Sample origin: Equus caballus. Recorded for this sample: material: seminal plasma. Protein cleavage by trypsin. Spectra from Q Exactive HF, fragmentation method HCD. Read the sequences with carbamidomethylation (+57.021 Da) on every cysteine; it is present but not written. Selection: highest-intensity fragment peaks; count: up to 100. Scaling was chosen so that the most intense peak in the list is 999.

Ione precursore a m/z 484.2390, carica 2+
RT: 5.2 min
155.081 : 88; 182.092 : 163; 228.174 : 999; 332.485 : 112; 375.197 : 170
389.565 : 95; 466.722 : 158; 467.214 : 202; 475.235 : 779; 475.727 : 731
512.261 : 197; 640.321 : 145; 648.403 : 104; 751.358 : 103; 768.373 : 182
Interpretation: QAQQHAER [secure, 99%]
Elemental formula: C38H62N16O14 | Theoretical neutral mass: 966.4631 Da | Precursor error: +0.3 ppm | Intensity explained: 58% | Bond coverage: 4 of 7 | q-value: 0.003 | Organism: Equus caballus | Observed mass: 966.463 Da
Ions assigned: 182.09 = b(2)-H2O+, 375.20 = y(3)+, 475.24 = parent-H2O++, 475.73 = parent-NH3++, 512.26 = y(4)+, 640.32 = y(5)+, 751.36 = y(6)-NH3+, 768.37 = y(6)+